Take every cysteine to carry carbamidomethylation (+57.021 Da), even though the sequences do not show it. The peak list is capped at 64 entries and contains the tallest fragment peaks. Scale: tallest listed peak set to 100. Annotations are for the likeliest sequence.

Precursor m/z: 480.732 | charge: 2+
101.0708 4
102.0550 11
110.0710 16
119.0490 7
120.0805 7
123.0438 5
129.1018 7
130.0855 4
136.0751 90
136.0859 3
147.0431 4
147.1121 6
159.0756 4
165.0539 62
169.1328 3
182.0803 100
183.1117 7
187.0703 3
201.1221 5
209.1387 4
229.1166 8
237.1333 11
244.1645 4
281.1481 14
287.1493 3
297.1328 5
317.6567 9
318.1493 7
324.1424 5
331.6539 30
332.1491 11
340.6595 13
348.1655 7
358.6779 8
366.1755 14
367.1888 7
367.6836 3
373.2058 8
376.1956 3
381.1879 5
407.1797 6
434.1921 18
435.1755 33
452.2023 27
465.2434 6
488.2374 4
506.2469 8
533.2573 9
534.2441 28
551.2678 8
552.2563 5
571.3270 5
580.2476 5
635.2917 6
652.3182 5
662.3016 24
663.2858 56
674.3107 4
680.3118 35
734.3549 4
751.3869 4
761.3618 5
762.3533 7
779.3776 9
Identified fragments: [(182.0803, "y1 +Y"), (281.1481, "y2 +V"), (452.2023, "b3 +QWH"), (551.2678, "b4 +V"), (680.3118, "b5 +E"), (340.6595, "b5 2+"), (779.3776, "b6 +V"), (297.1328, "b2-H2O"), (434.1921, "b3-H2O"), (435.1755, "b3-NH3"), (533.2573, "b4-H2O"), (534.2441, "b4-NH3"), (662.3016, "b5-H2O"), (663.2858, "b5-NH3"), (331.6539, "b5-H2O 2+"), (332.1491, "b5-NH3 2+"), (761.3618, "b6-H2O"), (762.3533, "b6-NH3"), (381.1879, "b6-H2O 2+"), (101.0708, "a1"), (287.1493, "a2"), (652.3182, "a5"), (751.3869, "a6"), (201.1221, "VE-CO internal"), (209.1387, "HV-CO internal"), (229.1166, "VE internal"), (237.1333, "HV internal"), (324.1424, "WH internal"), (348.1655, "HVE-H2O internal"), (366.1755, "HVE internal"), (465.2434, "HVEV internal"), (552.2563, "WHVE internal"), (102.0550, "imm. E"), (110.0710, "imm. H"), (136.0751, "imm. Y")]
Possible peptides:
1. QWHVEVY: 95%
Mods: none; Molecular formula: C46H61N11O12; Intensity explained: 75%; Precursor neutral mass: 959.449 Da; Order not fixed by the main ion series: Q1-H3

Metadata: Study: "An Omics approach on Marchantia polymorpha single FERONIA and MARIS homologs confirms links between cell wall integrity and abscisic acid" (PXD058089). Taxonomy: Marchantia polymorpha. Proteins were subjected to digestion with trypsin. Peptides were fragmented with HCD and the spectra were recorded on Q Exactive Plus.